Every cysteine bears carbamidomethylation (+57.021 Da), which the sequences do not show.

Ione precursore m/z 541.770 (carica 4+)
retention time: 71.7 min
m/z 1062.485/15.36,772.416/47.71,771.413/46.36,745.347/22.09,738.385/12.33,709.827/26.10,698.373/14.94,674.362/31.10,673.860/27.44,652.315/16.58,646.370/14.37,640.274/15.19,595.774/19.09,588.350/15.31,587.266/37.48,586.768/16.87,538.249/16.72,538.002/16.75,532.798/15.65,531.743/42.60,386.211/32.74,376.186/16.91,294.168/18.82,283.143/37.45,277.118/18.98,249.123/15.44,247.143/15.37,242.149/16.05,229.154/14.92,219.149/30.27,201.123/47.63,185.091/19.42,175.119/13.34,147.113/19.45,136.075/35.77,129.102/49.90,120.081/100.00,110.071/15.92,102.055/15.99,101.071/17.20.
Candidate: VFEVSLADLQGDEDHSFKK
Chance of being right: 0.99
Alternative assignments: n/a
Calculated mass: 2163.0484 Da; Bonds covered: 9 of 18; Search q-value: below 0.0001; Neutral mass: 2163.051 Da
Interpreted peaks: imm(F) = 120.081, y1-H2O = 129.102, y9++ = 531.743, y10-NH3++ = 587.266, a2 = 219.149, y12++ = 709.827, y13++ = 745.347, y1 = 147.113, y10++ = 595.774, imm(Q) = 101.071, b3 = 376.186, y10-H2O++ = 586.768, y11++ = 652.315, imm(E) = 102.055, imm(H) = 110.071, b2 = 247.143, y9 = 1062.485, y5 = 646.370

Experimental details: Conditions of this sample: material: tempeh; extract: SDS lysate, S-Trap tryptic peptides. The protease here was trypsin. Note that the data were acquired on Orbitrap Exploris 480 with HCD fragmentation.